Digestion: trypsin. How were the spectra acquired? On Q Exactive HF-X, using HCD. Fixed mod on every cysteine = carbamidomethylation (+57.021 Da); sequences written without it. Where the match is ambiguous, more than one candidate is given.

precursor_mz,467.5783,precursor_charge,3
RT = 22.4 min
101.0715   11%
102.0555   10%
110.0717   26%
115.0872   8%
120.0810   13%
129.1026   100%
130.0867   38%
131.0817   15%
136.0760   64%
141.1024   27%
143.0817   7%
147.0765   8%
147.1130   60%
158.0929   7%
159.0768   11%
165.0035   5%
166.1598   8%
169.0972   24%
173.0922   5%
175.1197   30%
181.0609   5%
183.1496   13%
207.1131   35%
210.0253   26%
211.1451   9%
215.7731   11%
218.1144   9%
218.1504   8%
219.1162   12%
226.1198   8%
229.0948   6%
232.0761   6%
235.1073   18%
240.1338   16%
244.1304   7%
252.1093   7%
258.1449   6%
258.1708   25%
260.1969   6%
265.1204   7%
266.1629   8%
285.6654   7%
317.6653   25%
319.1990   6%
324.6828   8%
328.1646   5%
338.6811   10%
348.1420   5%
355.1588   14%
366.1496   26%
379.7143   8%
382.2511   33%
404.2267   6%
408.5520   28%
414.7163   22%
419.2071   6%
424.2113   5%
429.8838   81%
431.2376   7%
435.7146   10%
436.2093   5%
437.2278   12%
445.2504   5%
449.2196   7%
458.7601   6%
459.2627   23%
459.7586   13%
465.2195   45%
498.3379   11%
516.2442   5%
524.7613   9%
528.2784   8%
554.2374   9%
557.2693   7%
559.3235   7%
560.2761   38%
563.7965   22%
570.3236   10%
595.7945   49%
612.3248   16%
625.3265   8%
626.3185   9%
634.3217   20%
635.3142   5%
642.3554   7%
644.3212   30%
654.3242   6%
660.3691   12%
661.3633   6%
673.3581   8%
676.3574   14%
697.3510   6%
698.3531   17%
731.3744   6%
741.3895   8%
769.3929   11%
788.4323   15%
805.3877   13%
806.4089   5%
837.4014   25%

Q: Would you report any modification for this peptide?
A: Yep: oxidation on M10.

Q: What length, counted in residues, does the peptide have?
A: It contains 14 residues.

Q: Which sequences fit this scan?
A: LPAADKGNPM[+15.9949]ATAK 99%

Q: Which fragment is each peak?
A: 147.1130 -> y1 +K, 218.1504 -> y2 +A, 319.1990 -> y3 +T, 634.3217 -> y6 +PM[+15.9949]A, 317.6653 -> y6(2+), 805.3877 -> y8 +GN, 524.7613 -> y10(2+) +DK, 560.2761 -> y11(2+) +A, 595.7945 -> y12(2+) +A, 644.3212 -> y13(2+) +P, 429.8838 -> y13(3+), 211.1451 -> b2 +LP, 129.1026 -> y1-H2O, 130.0867 -> y1-NH3, 570.3236 -> y6-CH4SO, 285.6654 -> y6-CH4SO(2+), 741.3895 -> y8-CH4SO, 516.2442 -> y10-NH3(2+), 528.2784 -> y11-CH4SO(2+), 563.7965 -> y12-CH4SO(2+), 612.3248 -> y13-CH4SO(2+), 635.3142 -> y13-H2O(2+), 183.1496 -> a2, 226.1198 -> internal ATA-H2O, 240.1338 -> internal PAA, 244.1304 -> internal ATA, 355.1588 -> internal PAAD